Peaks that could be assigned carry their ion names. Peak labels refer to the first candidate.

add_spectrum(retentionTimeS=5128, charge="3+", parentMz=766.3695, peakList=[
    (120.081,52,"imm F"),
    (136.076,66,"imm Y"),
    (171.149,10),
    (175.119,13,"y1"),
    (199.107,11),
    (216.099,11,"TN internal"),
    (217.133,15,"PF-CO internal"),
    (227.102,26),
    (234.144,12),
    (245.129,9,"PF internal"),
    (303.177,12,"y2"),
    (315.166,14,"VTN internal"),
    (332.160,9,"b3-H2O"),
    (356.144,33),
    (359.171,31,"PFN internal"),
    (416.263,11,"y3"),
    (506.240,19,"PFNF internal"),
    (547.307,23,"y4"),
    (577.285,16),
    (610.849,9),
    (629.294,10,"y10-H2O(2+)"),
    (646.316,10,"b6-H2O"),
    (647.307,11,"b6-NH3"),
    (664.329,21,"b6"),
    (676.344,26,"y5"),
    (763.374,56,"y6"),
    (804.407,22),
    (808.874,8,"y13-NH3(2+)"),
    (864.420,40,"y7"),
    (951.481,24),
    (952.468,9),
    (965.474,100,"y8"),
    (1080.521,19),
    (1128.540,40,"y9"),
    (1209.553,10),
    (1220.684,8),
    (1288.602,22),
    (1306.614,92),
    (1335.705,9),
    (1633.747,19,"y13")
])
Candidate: YSVTNVPFNFYTTSEMLQR [very strong]
Calculated monoisotopic mass: 2296.0834 Da
Precursor mass error: +1.4 ppm
Matched intensity: 65%
Cleavages seen: 10 of 18
Precursor neutral mass: 2296.087 Da

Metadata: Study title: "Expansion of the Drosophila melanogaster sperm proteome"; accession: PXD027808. Sample organism: Drosophila melanogaster. Proteomic analysis of sperm isolated from seminal vesicles of Drosophila melanogaster males to expand the sperm proteome. Sperm came from 7-day-old virgin and mated males, about 300 males pooled per replicate, with two biological replicates per condition planned. Digested with trypsin. Instrument used: Q Exactive.